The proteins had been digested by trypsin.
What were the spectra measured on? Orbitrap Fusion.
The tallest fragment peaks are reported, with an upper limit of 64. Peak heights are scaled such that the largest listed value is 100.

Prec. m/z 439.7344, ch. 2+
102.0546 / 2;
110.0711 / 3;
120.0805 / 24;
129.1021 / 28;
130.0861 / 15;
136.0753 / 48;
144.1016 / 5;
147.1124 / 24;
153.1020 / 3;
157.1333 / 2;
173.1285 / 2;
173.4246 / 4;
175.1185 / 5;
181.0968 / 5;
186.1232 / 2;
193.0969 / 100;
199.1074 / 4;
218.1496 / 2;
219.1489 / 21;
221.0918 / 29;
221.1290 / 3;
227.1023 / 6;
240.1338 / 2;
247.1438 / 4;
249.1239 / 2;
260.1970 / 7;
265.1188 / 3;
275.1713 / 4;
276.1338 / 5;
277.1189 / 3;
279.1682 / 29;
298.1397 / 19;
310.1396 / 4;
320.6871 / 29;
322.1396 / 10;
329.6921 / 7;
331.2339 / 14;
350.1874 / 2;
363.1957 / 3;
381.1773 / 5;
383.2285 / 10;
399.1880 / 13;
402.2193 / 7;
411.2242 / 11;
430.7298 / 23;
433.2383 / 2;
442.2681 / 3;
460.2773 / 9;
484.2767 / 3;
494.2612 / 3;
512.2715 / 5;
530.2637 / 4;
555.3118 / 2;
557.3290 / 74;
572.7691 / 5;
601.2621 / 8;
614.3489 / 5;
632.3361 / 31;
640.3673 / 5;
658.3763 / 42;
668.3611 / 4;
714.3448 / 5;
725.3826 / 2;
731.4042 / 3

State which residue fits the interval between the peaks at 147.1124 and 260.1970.
For a gap of 113.0846, the match is leucine or isoleucine (L/I), with residue mass 113.0841.

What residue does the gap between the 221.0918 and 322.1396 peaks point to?
The spacing comes out at 101.0478. That corresponds to threonine (T), residue mass 101.0477.

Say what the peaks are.
147.11 [y_1 +K], 260.20 [y_2 +I], 331.23 [y_3 +A], 460.28 [y_4 +E], 557.33 [y_5 +P], 279.17 [y_5(2+)], 658.38 [y_6 +T], 329.69 [y_6(2+)], 411.22 [y_7(2+) +Y], 221.09 [b_2 +GY], 322.14 [b_3 +T], 129.10 [y_1-18], 130.09 [y_1-17], 442.27 [y_4-18], 640.37 [y_6-18], 320.69 [y_6-18(2+)], 402.22 [y_7-18(2+)], 601.26 [b_6-18], 714.34 [b_7-18], 193.10 [a_2], 430.73 [precursor-18(2+)], 181.10 [int(TP-18)], 199.11 [int(TP)], 227.10 [int(PE)], 265.12 [int(YT)], 298.14 [int(PEA)], 399.19 [int(TPEA)], 102.05 [immonium E], 136.08 [immonium Y]

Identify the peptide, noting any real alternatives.
1. GYTPEAIK, probability 99%

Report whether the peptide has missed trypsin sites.
No site was missed.

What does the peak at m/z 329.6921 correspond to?
m/z 329.6921 is due to y_6(2+), that is, the last 6 residues (TPEAIK), charge 2+.

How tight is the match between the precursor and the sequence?
Since the calculated m/z is 439.7345, the error works out to -0.3 ppm.